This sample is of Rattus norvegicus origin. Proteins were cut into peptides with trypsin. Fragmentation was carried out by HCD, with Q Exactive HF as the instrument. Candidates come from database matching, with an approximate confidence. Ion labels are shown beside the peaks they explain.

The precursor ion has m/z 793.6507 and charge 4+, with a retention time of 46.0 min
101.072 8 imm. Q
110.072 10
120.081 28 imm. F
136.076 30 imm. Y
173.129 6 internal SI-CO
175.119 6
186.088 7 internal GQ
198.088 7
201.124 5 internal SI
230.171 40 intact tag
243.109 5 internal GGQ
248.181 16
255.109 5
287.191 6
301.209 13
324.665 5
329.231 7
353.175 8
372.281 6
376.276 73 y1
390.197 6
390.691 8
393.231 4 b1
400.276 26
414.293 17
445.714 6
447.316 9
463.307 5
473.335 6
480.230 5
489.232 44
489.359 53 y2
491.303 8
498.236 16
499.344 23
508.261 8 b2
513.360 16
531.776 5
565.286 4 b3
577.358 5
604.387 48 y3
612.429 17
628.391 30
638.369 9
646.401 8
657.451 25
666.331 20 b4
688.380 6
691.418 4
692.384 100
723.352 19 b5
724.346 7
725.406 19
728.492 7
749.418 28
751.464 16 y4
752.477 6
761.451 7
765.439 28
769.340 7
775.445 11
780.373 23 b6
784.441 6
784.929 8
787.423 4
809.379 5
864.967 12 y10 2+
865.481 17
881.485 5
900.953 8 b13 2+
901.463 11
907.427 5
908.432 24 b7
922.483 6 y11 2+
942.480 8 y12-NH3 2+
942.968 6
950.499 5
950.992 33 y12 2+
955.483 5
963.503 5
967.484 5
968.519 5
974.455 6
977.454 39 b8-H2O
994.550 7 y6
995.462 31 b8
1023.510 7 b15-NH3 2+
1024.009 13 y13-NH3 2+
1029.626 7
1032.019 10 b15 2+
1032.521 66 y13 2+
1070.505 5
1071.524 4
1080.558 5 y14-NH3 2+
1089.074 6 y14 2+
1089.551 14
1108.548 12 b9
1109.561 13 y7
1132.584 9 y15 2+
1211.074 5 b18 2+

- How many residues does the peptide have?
  Length: 22 residues.

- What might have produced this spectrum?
  1. [+229.1629]-YN[+0.9840]GTGGQSIYGDK[+229.1629]FDDENFDLK[+229.1629]	near certain, 98%

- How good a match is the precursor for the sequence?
  +2.7 ppm, based on a calculated m/z of 793.6486.

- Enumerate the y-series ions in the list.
  y1, y2, y3, y4, y6, y7, y10, y11, y12, y13, y14 and y15.

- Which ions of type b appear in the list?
  b1, b2, b3, b4, b5, b6, b7, b8, b9, b13, b15 and b18.

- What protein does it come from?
  E3 SUMO-protein ligase RanBP2 (Ranbp2, A0A8I5YC36), residues 3020 to 3041; the same sequence is also encoded elsewhere (other genes: 1).